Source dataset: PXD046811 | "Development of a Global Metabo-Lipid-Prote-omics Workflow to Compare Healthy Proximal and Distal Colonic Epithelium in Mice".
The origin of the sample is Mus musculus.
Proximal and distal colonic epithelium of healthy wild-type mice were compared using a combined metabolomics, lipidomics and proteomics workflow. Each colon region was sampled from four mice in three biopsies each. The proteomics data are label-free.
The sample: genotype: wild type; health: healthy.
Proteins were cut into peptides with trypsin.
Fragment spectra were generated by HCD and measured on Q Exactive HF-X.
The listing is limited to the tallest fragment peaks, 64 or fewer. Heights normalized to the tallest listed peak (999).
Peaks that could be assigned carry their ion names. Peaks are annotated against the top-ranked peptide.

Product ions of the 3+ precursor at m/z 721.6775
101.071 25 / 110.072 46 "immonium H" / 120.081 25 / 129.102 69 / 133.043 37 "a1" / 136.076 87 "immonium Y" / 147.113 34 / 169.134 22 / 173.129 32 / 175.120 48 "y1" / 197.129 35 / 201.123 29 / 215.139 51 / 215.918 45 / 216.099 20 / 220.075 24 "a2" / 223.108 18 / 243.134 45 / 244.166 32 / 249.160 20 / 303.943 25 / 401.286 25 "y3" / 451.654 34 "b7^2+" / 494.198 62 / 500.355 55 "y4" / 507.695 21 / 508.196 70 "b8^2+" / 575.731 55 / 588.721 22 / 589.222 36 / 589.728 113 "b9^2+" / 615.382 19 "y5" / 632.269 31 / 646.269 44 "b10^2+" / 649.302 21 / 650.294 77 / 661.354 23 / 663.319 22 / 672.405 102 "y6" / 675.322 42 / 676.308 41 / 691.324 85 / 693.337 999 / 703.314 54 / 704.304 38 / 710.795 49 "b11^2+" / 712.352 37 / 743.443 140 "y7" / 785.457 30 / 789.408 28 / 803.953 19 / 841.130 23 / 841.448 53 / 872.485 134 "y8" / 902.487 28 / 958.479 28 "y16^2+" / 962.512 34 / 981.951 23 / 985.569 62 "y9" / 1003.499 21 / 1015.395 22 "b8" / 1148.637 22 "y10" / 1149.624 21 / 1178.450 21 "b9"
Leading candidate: C(+57.02)SC(+57.02)YHHGLYLEAGDVILR
Confidence: 0.99
Alternative assignments: none
PTMs: carbamidomethylation on C1 and carbamidomethylation on C3
Theoretical neutral mass: 2162.0037 Da
Share of listed intensity explained: 32%
Bonds covered: 11 of 17
Protein: Mucin-2 (Muc2, Q80Z19)
Observed mass: 2162.011 Da
Order taken from the database: C1-S2, C3-G7